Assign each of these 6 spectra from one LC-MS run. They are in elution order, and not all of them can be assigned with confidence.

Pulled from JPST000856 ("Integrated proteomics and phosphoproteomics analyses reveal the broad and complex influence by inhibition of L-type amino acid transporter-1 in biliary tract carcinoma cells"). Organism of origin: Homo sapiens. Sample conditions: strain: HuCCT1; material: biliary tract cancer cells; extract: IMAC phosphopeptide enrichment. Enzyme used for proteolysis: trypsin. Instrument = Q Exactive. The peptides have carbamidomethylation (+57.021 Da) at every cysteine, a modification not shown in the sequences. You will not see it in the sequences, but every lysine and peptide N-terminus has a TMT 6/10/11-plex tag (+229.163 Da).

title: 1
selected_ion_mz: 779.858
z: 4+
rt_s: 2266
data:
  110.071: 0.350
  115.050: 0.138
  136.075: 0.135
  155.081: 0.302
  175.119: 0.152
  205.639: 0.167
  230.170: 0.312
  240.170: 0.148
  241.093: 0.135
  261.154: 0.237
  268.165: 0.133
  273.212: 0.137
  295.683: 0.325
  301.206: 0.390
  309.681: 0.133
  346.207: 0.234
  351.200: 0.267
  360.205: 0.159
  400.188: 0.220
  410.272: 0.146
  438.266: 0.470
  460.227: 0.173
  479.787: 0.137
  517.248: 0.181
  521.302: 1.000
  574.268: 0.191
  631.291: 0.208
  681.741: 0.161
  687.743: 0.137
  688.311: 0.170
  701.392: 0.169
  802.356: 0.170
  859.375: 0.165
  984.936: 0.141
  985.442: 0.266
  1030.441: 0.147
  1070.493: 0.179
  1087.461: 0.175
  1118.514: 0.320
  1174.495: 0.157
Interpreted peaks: 175.12 [y1], 460.23 [y6], 517.25 [y7], 574.27 [y8], 631.29 [y9], 688.31 [y10], 802.36 [y12], 859.38 [y13], 1030.44 [y16], 1087.46 [y17], 1174.50 [y18], 301.21 [b1], 438.27 [b2], 521.30 [b3-H3PO4], 261.15 [b3-H3PO4²⁺], 309.68 [b4-H3PO4²⁺], 360.21 [b5-H3PO4²⁺], 400.19 [b5-H2O²⁺], 273.21 [a1], 410.27 [a2], 115.05 [internal-GG], 155.08 [internal-PG], 268.17 [internal-PGI], 110.07 [imm H], 136.08 [imm Y], 230.17 [whole tag]
Possible peptides:
1) AHT[Phospho]PTPGIYM[Oxidation]GRPTHSGGGGGGGGGGGGGGGGR (confidence 0.90)
2) AHTPT[Phospho]PGIYM[Oxidation]GRPTHSGGGGGGGGGGGGGGGGR (confidence 0.05)
Mods: phosphorylation on T3 and oxidation on M10; Protein's organism: Homo sapiens

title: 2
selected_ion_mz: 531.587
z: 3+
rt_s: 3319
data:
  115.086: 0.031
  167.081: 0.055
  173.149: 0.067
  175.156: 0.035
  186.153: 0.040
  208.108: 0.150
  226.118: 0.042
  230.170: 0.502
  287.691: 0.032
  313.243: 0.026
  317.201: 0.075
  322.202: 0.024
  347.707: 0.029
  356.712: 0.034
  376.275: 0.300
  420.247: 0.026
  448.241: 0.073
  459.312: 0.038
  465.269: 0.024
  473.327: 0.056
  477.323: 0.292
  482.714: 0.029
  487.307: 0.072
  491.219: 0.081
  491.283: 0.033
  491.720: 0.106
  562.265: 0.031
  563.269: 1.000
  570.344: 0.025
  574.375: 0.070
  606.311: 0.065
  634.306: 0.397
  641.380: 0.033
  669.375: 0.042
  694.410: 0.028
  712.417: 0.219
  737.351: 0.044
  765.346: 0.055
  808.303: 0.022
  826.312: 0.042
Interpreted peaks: 376.28 [y1], 477.32 [y2], 574.38 [y3], 287.69 [y3²⁺], 317.20 [b1], 448.24 [b2], 563.27 [b3], 634.31 [b4], 765.35 [b5], 459.31 [y2-H2O], 322.20 [y4-H3PO4²⁺], 420.25 [a2], 606.31 [a4], 737.35 [a5], 230.17 [whole tag]
Possible peptides:
1) SMDAMSS[Phospho]PTK (confidence 0.95)
Mods: phosphorylation on S7; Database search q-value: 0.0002; Protein's organism: Homo sapiens

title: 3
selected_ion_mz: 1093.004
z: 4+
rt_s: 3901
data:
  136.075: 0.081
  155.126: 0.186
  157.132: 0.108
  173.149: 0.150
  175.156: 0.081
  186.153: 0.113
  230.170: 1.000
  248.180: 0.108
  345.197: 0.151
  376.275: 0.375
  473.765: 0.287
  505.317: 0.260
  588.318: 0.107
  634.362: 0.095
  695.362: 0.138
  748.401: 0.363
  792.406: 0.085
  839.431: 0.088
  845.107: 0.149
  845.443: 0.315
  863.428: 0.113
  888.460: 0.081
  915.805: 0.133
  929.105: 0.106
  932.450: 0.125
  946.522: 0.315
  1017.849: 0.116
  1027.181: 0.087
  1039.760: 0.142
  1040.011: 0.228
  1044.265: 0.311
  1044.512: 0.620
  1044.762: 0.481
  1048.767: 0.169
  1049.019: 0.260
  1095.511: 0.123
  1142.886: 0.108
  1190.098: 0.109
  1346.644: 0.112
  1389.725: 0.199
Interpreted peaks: 376.28 [y1], 505.32 [y2], 634.36 [y3], 748.40 [y4], 863.43 [y5], 345.20 [b1], 946.52 [b4], 473.77 [b4²⁺], 588.32 [b6²⁺], 1389.73 [b8], 695.36 [b8²⁺], 845.11 [b16³⁺], 932.45 [y6-H3PO4], 1095.51 [y7-H3PO4], 136.08 [imm Y], 230.17 [whole tag], 845.44 [b16³⁺ isotope]
Possible peptides:
1) DKEDTQVDSEARPMKDET[Phospho]FGEYS[Phospho]DNEEK (confidence 0.45)
2) DKEDTQVDS[Phospho]EARPMKDETFGEYS[Phospho]DNEEK (confidence 0.45)

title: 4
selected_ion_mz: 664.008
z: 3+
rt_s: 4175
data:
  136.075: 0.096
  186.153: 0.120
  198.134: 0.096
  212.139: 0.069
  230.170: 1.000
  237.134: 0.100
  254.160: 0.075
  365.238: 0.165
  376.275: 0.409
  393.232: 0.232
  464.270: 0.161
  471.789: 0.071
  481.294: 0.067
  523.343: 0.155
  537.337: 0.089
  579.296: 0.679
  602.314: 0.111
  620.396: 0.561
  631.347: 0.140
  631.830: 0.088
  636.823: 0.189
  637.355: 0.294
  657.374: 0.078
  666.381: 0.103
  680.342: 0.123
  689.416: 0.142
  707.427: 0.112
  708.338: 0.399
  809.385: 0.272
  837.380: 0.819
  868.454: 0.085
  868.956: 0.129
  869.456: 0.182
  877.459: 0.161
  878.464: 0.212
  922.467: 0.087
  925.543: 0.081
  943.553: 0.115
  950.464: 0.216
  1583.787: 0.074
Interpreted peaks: 376.28 [y1], 523.34 [y2], 620.40 [y3], 393.23 [b1], 464.27 [b2], 579.30 [b3], 708.34 [b4], 837.38 [b5], 950.46 [b6], 602.31 [b8²⁺], 689.42 [y4-H3PO4], 471.79 [y6-H3PO4²⁺], 657.37 [y9-H3PO4²⁺], 636.82 [b9-H3PO4²⁺], 365.24 [a1], 680.34 [a4], 809.39 [a5], 922.47 [a6], 631.35 [p-H3PO4³⁺], 254.16 [internal-PR], 136.08 [imm Y], 230.17 [whole tag]
Possible peptides:
1) YADEEIPRS[Phospho]PFK (confidence 0.99)
Mods: phosphorylation on S9; Protein's organism: Homo sapiens

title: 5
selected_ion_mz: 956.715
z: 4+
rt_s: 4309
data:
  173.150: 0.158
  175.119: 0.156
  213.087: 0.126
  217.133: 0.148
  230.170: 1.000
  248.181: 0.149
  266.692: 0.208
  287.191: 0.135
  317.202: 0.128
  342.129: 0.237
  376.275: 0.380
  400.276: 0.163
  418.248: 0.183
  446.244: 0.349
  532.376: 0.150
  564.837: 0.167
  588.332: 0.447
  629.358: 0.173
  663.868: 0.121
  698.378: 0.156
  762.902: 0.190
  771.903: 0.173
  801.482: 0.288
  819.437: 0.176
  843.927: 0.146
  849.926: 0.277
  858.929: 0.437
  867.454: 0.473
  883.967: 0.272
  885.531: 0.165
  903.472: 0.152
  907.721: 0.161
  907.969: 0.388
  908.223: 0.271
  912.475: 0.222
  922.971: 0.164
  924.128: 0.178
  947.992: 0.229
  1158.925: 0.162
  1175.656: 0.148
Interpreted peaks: 376.28 [y1], 532.38 [y2], 266.69 [y2²⁺], 801.48 [y5], 1175.66 [y9], 588.33 [y9²⁺], 867.45 [y14²⁺], 317.20 [b1], 446.24 [b2], 564.84 [b6²⁺], 629.36 [b7²⁺], 922.97 [y15-NH3²⁺], 663.87 [b8-H3PO4²⁺], 418.25 [a2], 213.09 [internal-PD], 230.17 [whole tag]
Possible peptides:
1) SEPVKEES[Phospho]S[Phospho]ELEQPFAQDTSSVGPDRK (confidence 0.90)
Mods: phosphorylation on S8 and phosphorylation on S9; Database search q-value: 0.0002

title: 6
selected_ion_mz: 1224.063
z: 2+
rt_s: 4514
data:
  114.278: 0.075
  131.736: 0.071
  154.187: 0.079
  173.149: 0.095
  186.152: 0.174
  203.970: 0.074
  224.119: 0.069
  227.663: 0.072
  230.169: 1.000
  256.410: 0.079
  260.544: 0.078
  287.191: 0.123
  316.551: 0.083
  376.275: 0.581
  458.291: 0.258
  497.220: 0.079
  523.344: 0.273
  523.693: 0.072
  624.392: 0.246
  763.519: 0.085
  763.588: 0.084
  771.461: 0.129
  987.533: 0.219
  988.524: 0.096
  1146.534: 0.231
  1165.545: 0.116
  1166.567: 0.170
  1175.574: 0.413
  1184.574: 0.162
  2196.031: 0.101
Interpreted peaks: 376.28 [y1], 523.34 [y2], 624.39 [y3], 771.46 [y4], 987.53 [y6], 287.19 [b1], 1146.53 [b9-H3PO4], 230.17 [whole tag]
Possible peptides:
1) GGREGFES[Phospho]DTDSEFTFK (confidence 0.70)
2) GGREGFESDT[Phospho]DSEFTFK (confidence 0.20)
Protein's organism: Homo sapiens